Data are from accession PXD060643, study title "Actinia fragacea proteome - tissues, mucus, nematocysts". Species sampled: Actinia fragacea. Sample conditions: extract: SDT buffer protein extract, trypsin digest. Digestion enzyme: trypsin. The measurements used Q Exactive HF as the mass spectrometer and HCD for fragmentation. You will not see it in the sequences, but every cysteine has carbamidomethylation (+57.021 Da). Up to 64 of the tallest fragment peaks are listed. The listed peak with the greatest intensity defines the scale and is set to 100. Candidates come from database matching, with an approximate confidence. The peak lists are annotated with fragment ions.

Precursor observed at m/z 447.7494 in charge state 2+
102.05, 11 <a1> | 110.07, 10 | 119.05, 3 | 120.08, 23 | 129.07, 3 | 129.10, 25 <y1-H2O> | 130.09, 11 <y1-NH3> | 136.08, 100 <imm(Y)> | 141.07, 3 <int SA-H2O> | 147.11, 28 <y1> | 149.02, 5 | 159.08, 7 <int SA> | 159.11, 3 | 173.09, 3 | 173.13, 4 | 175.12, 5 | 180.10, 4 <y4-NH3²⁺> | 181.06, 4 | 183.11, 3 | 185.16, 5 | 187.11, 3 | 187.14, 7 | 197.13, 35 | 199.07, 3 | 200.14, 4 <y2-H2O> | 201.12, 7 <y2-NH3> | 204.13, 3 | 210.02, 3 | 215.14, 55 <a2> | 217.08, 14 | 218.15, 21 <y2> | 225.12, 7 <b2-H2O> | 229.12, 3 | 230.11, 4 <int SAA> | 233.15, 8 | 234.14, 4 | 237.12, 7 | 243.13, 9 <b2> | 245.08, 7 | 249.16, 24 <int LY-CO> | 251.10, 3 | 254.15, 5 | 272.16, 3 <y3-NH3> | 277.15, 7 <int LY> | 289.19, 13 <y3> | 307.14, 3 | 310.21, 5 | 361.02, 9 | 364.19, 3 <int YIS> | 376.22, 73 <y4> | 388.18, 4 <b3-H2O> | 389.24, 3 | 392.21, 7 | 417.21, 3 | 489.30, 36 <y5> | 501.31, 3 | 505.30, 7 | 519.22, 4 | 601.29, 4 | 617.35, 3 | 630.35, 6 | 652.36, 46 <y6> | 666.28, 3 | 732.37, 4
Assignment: ELYISAAK
ID confidence: 99%
Lower-ranked matches: none in contention
Theoretical neutral mass: 893.4858 Da | Bonds covered: 6 of 7 | Protein match: 40S ribosomal protein S7 (LOC116296372, A0A6P8HXZ5) | Position in protein: 42-49 | Order taken from the database: E1-L2